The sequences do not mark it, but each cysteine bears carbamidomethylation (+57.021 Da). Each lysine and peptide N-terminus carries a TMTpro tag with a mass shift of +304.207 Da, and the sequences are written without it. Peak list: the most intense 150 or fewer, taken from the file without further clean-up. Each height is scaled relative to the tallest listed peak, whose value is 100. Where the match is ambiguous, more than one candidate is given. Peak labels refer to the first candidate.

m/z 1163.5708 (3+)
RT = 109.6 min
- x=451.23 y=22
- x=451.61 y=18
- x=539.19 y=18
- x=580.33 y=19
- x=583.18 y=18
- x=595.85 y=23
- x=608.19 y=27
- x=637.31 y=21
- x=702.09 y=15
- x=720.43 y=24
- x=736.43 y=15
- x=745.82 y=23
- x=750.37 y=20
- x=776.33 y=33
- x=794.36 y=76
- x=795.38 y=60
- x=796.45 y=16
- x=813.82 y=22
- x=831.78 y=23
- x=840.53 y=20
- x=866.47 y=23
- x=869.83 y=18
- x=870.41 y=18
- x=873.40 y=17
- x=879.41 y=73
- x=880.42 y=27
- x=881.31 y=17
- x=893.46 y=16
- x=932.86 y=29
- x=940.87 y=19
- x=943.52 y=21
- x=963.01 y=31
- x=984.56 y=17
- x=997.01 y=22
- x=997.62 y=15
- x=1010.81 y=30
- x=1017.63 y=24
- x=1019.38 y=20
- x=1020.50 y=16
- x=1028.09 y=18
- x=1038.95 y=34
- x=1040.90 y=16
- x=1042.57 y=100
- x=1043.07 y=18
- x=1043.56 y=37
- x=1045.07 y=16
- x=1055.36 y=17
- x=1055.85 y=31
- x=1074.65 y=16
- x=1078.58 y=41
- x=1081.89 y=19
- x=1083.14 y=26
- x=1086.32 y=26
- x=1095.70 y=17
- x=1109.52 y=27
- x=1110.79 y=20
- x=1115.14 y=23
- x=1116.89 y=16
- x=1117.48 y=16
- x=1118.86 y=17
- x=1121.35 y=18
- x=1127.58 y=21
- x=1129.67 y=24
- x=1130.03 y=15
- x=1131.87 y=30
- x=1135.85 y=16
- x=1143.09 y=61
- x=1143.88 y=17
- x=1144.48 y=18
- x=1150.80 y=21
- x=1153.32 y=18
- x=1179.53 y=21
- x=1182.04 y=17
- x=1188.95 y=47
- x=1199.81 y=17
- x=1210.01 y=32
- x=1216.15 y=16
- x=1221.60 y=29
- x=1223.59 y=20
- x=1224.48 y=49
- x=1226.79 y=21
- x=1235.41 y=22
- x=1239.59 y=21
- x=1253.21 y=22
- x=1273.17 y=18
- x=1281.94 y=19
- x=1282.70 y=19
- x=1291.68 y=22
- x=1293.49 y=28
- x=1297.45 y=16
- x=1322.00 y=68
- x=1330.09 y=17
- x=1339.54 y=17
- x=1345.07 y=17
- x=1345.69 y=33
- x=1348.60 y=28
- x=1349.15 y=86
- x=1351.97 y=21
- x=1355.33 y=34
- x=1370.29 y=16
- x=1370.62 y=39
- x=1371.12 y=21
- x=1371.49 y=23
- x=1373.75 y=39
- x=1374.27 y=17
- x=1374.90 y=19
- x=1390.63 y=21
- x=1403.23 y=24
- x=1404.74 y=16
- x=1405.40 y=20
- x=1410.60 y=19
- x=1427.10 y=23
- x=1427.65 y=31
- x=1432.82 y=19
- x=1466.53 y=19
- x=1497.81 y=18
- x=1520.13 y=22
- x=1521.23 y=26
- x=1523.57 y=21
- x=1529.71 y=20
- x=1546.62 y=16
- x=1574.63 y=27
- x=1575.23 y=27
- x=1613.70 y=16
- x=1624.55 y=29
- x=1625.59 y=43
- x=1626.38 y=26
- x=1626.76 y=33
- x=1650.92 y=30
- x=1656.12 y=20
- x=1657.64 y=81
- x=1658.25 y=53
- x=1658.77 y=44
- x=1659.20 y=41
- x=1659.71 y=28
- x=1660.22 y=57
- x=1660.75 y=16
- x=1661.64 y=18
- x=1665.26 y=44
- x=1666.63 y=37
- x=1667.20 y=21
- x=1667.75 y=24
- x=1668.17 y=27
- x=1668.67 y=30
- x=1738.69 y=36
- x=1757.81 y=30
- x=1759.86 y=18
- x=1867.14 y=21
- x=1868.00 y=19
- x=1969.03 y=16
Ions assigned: 451.23 (y3), 580.33 (y4 or a3), 608.19 (b3), 637.31 (y5), 750.37 (y6), 776.33 (b4-18), 794.36 (b4), 869.83 (y14^2+), 873.40 (b5-18), 879.41 (y7), 880.42 (y7 isotope), 984.56 (y16^2+), 1019.38 (b6 or y26^3+), 1040.90 (y17^2+), 1042.57 (y8), 1179.53 (y9), 1223.59 (b8), 1224.48 (b19^2+), 1370.62 (b21^2+), 1390.63 (b10-18), 1625.59 (y13), 1657.64 (b26^2+), 1738.69 (y14)
First choice: ESSWPQGFGQLTQLGMEQ[Deamidated]HYELGEYIR (50%); else ESSWPQGFGQLTQLGMEQHYELGEYIR picked at isotope +1 (35%); else other (15%)
The 1 Da shift has two readings: isotope or deamidation.

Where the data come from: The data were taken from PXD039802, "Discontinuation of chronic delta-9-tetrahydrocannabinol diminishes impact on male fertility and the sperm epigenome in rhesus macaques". organism=Macaca mulatta. The sample: run type: fraction series; material: seminal fluid; mixed conditions: pre-THC, moderate THC, heavy THC and post-discontinuation samples plus pooled reference. For digestion, trypsin was used. For these measurements the instrument was Orbitrap Fusion. Fragment tolerance: 0.5 m/z.